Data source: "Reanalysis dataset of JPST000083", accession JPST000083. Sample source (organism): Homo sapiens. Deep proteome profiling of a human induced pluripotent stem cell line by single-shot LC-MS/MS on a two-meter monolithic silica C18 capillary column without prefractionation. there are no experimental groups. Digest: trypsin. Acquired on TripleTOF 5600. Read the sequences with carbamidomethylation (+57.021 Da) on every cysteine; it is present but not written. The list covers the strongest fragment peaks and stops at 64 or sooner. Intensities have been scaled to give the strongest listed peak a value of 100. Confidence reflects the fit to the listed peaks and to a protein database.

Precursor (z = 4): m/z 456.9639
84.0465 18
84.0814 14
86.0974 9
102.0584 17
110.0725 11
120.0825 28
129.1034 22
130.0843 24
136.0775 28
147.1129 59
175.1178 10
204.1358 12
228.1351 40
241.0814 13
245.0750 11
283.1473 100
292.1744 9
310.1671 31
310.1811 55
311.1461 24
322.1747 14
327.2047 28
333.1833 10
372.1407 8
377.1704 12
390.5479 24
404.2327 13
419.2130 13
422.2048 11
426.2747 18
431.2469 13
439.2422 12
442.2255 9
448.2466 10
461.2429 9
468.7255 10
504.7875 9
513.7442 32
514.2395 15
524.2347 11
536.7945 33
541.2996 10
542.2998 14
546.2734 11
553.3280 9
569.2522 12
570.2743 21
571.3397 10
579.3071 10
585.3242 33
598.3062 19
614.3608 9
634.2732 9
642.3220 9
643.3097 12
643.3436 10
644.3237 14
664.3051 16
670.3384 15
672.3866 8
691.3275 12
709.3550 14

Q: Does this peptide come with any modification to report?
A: None.

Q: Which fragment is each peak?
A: 147.1129 (y(1)), 310.1811 (b(3)-NH3), 228.1351 (b(2)), 513.7442 (y(9) 2+), 327.2047 (b(3)), 130.0843 (y(1)-NH3), 129.1034 (y(1)-H2O), 598.3062 (y(5)), 426.2747 (b(4)), 670.3384 (b(6)), 84.0814 (Imm-K-NH3), 204.1358 (y(2)), 569.2522 (y(10)-H2O 2+), 110.0725 (Imm-H), 541.2996 (b(5)), 333.1833 (y(3)), 634.2732 (y(11)-NH3 2+), 461.2429 (y(4))

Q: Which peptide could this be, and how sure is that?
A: VQVVDEEGDQQHQEGK
Match probability: 0.99

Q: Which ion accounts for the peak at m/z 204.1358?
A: The peak at m/z 204.1358 is the ion y(2), which here means the last 2 residues (GK), charge 1+.

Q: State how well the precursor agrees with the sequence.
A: We calculate m/z 456.9644, so the error is -1.1 ppm.

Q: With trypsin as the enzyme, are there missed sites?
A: No, none.